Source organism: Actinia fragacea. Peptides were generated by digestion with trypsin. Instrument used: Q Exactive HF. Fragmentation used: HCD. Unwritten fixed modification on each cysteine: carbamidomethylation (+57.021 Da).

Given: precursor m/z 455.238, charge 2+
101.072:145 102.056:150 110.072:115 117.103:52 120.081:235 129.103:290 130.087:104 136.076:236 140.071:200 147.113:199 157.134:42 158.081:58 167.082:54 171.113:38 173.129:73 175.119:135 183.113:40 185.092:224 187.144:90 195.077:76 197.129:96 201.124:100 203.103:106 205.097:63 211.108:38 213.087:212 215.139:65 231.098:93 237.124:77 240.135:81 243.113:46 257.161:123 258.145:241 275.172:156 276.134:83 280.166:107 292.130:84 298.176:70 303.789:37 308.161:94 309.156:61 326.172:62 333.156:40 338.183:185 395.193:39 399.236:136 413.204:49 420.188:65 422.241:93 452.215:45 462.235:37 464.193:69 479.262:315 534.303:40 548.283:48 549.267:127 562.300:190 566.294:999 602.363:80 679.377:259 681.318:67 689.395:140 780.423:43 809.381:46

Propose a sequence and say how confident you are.
  ETISGFQK 99%

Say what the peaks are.
147.113	y1
275.172	y2
422.241	y3
479.262	y4
240.135	y4^2
566.294	y5
679.377	y6
780.423	y7
231.098	b2
129.103	y1-H2O
130.087	y1-NH3
257.161	y2-H2O
258.145	y2-NH3
462.235	y4-NH3
548.283	y5-H2O
549.267	y5-NH3
213.087	b2-H2O
326.172	b3-H2O
413.204	b4-H2O
102.056	a1
203.103	a2
173.129	IS-CO internal
183.113	IS-H2O internal
187.144	TI-CO internal
197.129	TI-H2O internal
201.124	IS internal
205.097	GF internal
215.139	TI internal
276.134	FQ internal
292.130	SGF internal
333.156	GFQ internal
420.188	SGFQ internal
101.072	imm. Q
120.081	imm. F

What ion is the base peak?
m/z 566.294 represents y5, namely the last 5 residues (SGFQK), charge 1+.

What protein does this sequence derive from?
ATP synthase subunit beta (LOC116305101, A0A6P8IV21, Actinia tenebrosa), residues 514 to 521.